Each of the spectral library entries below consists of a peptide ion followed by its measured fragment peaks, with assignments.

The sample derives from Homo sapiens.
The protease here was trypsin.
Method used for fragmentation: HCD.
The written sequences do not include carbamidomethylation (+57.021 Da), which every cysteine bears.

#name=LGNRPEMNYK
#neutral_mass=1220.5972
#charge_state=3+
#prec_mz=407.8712
|Ion m/z|RelativeIntensity|annotation|
|:---|:---|:---|
|554.762|100|y9++|
|136.075|49|immonium Y|
|129.102|39|y1-H2O+|
|143.117|36|a2+|
|147.112|30|y1+|
|799.350|29||
|526.225|28||
|468.713|22||
|130.086|19|y1-NH3+|
|175.118|15||
|546.247|14|y9-NH3++|
|310.176|14|y2+|
|230.633|13||
|934.412|13||
|328.173|12|internal GNR|
|554.268|12||
|685.301|12||
|962.411|10||
|603.310|10||
|171.112|10|b2+|
|781.356|10|y6+|
|782.341|8||
|265.117|8||
|464.268|8||
|219.079|8||
|402.886|7||
|186.123|7||
|292.163|6|y2-H2O+|
|492.265|6||
|742.326|4||
|528.791|4||
|147.044|3||
|424.221|3|y3+|
|119.049|3||
|171.076|3||
|659.308|3||
|657.317|3||
|247.074|3||
|120.081|3||
|538.242|3||
$$$$
Match confidence: 0.99

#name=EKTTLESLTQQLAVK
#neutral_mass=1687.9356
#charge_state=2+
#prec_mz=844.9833
|Ion m/z|RelativeIntensity|annotation|
|:---|:---|:---|
|1116.636|100|y10+|
|987.593|84|y9+|
|240.136|82|b2-H2O+|
|129.104|62|y1-H2O+|
|835.979|59|p-H2O++|
|1431.816|50|y13+|
|787.475|48|y7+|
|1330.765|40|y12+|
|1229.721|38|y11+|
|258.147|33|b2+|
|359.196|32|b3+|
|634.323|26||
|147.114|26|y1+|
|555.318|24|b5-H2O+|
|900.560|24|y8+|
|317.221|23|y3+|
|246.183|21|y2+|
|1230.709|19||
|341.185|18|b3-H2O+|
|849.414|18||
|478.226|18||
|120.082|17||
|686.428|17|y6+|
|430.307|16|y4+|
|558.366|16|y5+|
|1081.435|15||
|222.126|14||
|1338.560|13||
|826.975|13||
|1251.523|13||
|442.232|13|b4-H2O+|
|705.362|12||
|702.373|12|b6+|
|537.306|12||
|820.317|12||
|662.316|12||
|130.087|12|y1-NH3+|
|877.407|11||
|780.456|11|y14++|
|630.335|10|b11++|
$$$$
Match confidence: 0.99